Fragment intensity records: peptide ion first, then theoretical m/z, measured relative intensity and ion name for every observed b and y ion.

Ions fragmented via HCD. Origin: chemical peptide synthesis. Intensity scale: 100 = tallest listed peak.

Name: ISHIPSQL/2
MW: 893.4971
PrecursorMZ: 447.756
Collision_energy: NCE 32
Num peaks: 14
132.102 33 y_1
201.123 3 b_2
260.160 1 y_2
274.663 4 b_5(2+)
318.179 7 b_6(2+)
338.182 100 b_3
347.193 2 y_3
444.245 6 y_4
451.266 58 b_4
548.319 4 b_5
557.329 2 y_5
635.351 9 b_6
694.388 2 y_6
763.410 7 b_7

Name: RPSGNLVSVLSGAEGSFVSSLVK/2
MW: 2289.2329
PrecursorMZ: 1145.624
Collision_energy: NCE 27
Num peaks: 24
147.113 32 y_1
246.181 77 y_2
254.161 23 b_2
359.265 30 y_3
446.297 27 y_4
533.329 82 y_5
632.398 27 y_6
724.410 69 b_7
756.394 32 b_16(2+)
829.928 26 b_17(2+)
879.463 62 b_18(2+)
910.510 65 b_9
922.979 44 b_19(2+)
923.520 81 y_9
1023.037 35 b_21(2+)
1023.595 100 b_10
1072.571 39 b_22(2+)
1110.627 49 b_11
1238.685 62 b_13
1267.653 34 y_13
1367.728 44 b_14
1511.781 39 b_16
1757.918 45 b_18
1844.950 38 b_19

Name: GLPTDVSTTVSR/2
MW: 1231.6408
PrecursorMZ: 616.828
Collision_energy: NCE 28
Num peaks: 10
171.113 6 b_2
262.151 2 y_2
462.267 2 y_4
531.775 100 y_10(2+)
563.315 4 y_5
650.347 19 y_6
749.415 7 y_7
864.442 15 y_8
965.490 11 y_9
1062.543 10 y_10

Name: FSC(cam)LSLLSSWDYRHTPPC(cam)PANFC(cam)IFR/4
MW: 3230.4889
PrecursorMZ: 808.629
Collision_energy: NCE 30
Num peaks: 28
175.119 17 y_1
235.108 28 b_2
322.187 3 y_2
395.138 19 b_3
435.271 5 y_3
508.222 3 b_4
512.755 14 y_8(2+)
595.302 13 y_4
689.823 100 y_11(2+)
708.339 4 b_6
742.370 17 y_5
775.354 4 y_18(3+)
804.365 11 y_19(3+)
821.423 3 b_7
856.413 35 y_6
879.755 10 y_21(3+)
908.455 5 b_8
908.765 18 y_22(3+)
927.451 20 y_7
946.460 26 y_23(3+)
968.459 16 y_15(2+)
999.803 7 y_24(3+)
1024.503 58 y_8
1206.044 23 y_19(2+)
1262.586 14 y_20(2+)
1281.587 9 y_10
1362.644 10 y_22(2+)
1378.640 15 y_11

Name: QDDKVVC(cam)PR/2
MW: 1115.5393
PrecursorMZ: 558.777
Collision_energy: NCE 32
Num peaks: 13
175.119 4 y_1
244.093 9 b_2
272.172 19 y_2
359.120 2 b_3
379.721 11 y_6(2+)
432.202 45 y_3
437.234 17 y_7(2+)
494.748 11 y_8(2+)
531.271 100 y_4
630.339 74 y_5
758.434 23 y_6
873.461 34 y_7
988.488 6 y_8

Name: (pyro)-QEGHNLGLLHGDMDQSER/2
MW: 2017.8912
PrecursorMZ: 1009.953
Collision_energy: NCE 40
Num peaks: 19
175.119 42 y_1
241.082 2 b_2
304.162 6 y_2
391.194 9 y_3
435.162 65 b_4
519.252 60 y_4
537.717 2 y_9(2+)
549.205 100 b_5
662.289 22 b_6
719.311 36 b_7
765.320 29 y_6
832.395 8 b_8
880.346 3 y_7
937.368 18 y_8
945.479 2 b_9
1074.427 15 y_9
1187.511 5 y_10
1300.595 2 y_11
1357.616 4 y_12

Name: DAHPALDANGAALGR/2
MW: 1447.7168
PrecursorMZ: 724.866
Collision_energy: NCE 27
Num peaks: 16
324.130 61 b_3
416.262 1 y_4
421.183 1 b_4
492.220 4 b_5
544.320 2 y_6
563.304 20 y_12(2+)
605.304 4 b_6
631.834 26 y_13(2+)
658.363 2 y_7
667.352 6 y_14(2+)
720.331 3 b_7
729.400 11 y_8
844.427 7 y_9
957.511 8 y_10
1028.548 7 y_11
1125.601 100 y_12

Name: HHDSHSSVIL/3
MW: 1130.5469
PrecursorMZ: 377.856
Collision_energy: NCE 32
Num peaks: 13
132.102 100 y_1
138.066 2 b_2(2+)
245.186 6 y_2
275.125 30 b_2
307.625 85 b_5(2+)
351.141 77 b_6(2+)
390.152 21 b_3
394.657 53 b_7(2+)
444.191 4 b_8(2+)
477.184 21 b_4
614.243 19 b_5
788.307 9 b_7
887.375 4 b_8

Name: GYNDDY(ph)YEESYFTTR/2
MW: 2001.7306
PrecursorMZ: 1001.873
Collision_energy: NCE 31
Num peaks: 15
175.119 25 y_1
221.092 10 b_2
276.167 21 y_2
377.214 44 y_3
450.162 9 b_4
524.283 52 y_4
687.346 33 y_5
774.378 79 y_6
808.219 6 b_6
903.421 65 y_7
1032.463 79 y_8
1195.527 100 y_9
1438.556 26 y_10
1553.583 18 y_11
1668.610 8 y_12

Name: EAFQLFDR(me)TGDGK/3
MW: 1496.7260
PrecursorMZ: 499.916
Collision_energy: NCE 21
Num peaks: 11
201.087 5 b_2
204.134 12 y_2
324.177 3 y_6(2+)
376.183 2 y_4
381.691 17 y_7(2+)
455.225 75 y_8(2+)
477.230 3 y_5
511.767 100 y_9(2+)
575.796 51 y_10(2+)
649.330 53 y_11(2+)
684.849 5 y_12(2+)

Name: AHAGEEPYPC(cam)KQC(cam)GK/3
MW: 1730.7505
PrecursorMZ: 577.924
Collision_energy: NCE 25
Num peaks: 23
204.134 2 y_2
209.103 42 b_2
280.140 11 b_3
298.127 1 b_6(2+)
346.654 15 b_7(2+)
364.165 2 y_3
428.185 2 b_8(2+)
439.205 43 y_7(2+)
466.204 3 b_5
492.223 2 y_4
569.263 30 y_9(2+)
595.247 37 b_6
620.318 2 y_5
633.784 4 y_10(2+)
692.300 6 b_7
698.305 2 y_11(2+)
726.816 26 y_12(2+)
762.334 100 y_13(2+)
780.349 4 y_6
855.363 14 b_8
877.402 39 y_7
1040.465 2 y_8
1137.518 3 y_9